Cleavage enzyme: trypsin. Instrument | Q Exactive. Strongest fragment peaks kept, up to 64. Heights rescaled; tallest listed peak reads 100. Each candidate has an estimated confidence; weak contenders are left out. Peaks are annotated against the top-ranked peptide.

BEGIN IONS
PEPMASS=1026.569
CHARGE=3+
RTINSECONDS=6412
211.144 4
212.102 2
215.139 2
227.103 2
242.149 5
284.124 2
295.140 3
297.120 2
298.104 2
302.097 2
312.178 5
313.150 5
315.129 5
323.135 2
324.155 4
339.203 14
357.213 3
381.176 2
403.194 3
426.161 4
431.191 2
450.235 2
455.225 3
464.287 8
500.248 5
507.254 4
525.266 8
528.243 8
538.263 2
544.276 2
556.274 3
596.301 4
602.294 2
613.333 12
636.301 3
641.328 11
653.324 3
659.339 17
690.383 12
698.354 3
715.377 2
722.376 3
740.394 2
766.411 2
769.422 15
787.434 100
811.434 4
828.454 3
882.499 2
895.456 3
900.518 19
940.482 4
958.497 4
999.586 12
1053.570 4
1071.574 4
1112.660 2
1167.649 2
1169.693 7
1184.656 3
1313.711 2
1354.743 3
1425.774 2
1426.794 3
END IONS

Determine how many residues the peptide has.
It contains 30 residues.

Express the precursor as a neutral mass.
It comes to 3076.685 Da, via (m/z − 1.00728) × 3.

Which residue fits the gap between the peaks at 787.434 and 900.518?
A difference of 113.084 is observed; it matches leucine or isoleucine (L/I), residue mass 113.084.

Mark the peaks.
464.287 y4, 690.383 y6 +PE, 787.434 y7 +P, 900.518 y8 +L, 999.586 y9 +V, 1112.660 y10 +I, 1169.693 y11 +G, 1426.794 y14 +GEA, 357.213 b4, 740.394 b8, 811.434 b9 +A, 958.497 b10 +F, 1071.574 b11 +L, 1184.656 b12 +I, 1313.711 b13 +E, 769.422 y7-H2O, 882.499 y8-H2O, 339.203 b4-H2O, 722.376 b8-H2O, 940.482 b10-H2O, 1053.570 b11-H2O, 1167.649 b12-NH3, 211.144 int(PI), 212.102 int(PN), 215.139 int(IT), 227.103 int(EP), 242.149 int(IQ), 284.124 int(PEG), 295.140 int(TPN-H2O), 297.120 int(QGE-H2O), 313.150 int(TPN), 315.129 int(QGE), 324.155 int(PPE), 381.176 int(PPEG), 431.191 int(PEGF), 455.225 int(PNTAA), 525.266 int(PIQGE), 528.243 int(PPEGF), 544.276 int(PEGFL), 596.301 int(PIQGEA), 602.294 int(PNTAAF), 641.328 int(PPEGFL)

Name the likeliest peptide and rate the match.
AAITPNTAAFLIEPIQGEAGIVLPPEGFLK
Match confidence: 99%
Not ruled out: none

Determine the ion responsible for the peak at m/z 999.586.
The ion y9 gives the peak at m/z 999.586; it corresponds to the last 9 residues (VLPPEGFLK), charge 1+.

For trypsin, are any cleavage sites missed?
Count: 0.

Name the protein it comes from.
Ornithine aminotransferase (rocD, A0A0B6AK49), residues 185 to 214.